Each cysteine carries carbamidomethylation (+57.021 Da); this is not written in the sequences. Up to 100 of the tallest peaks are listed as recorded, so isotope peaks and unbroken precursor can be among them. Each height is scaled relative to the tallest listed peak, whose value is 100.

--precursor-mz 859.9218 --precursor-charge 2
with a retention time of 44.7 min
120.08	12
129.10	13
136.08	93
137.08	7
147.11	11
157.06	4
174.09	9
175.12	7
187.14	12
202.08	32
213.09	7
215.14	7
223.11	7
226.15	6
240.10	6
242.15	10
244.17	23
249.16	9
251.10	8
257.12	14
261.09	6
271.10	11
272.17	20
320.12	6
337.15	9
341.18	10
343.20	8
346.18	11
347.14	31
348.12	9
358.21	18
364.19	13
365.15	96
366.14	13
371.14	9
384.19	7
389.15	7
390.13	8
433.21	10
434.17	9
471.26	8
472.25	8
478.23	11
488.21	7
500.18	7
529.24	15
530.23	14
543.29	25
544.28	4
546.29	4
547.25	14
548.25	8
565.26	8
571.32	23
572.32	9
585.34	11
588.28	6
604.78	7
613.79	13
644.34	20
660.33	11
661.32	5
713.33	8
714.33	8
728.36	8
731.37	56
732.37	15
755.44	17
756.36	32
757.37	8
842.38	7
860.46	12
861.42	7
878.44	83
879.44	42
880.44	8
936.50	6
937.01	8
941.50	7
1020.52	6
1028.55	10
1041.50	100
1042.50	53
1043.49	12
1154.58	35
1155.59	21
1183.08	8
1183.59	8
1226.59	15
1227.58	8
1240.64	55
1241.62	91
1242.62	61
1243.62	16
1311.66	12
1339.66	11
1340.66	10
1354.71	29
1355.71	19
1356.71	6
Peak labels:
  120.08 Imm-F
  129.10 y1-H2O
  136.08 Imm-Y
  137.08 Imm-Y+i
  147.11 y1
  174.09 a2
  202.08 b2
  223.11 int SY-CO
  226.15 y2-H2O
  244.17 y2
  251.10 int SY
  337.15 a3
  341.18 y3-NH3
  346.18 int SYL-H2O
  347.14 b3-H2O
  348.12 b3-NH3
  358.21 y3
  364.19 int SYL
  365.15 b3
  478.23 b4
  543.29 y5
  547.25 b5-H2O
  548.25 b5-H2O+i
  565.26 b5
  644.34 y6
  660.33 b6-H2O
  661.32 b6-NH3
  731.37 y7
  732.37 y7+i
  878.44 y8
  879.44 y8+i
  880.44 y8+2i
  1041.50 y9
  1042.50 y9+i
  1154.58 y10
  1155.59 y10+i
  1241.62 y11
  1242.62 y11+i
  1243.62 y11+2i
  1354.71 y12
  1355.71 y12+i
  1356.71 y12+2i
Best candidate: NSYLSLYFSTGQNPK
Conf.: confident
Formula: C78H115N19O25
Precursor mass error: -1.2 ppm
Matched intensity: 66%
Bonds covered: 12 of 14
Protein's organism: Homo sapiens
Stretches of unproven order: N1-S2, G11-Q12

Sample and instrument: The sample under study is from Homo sapiens. The experiment used HCD for fragmentation.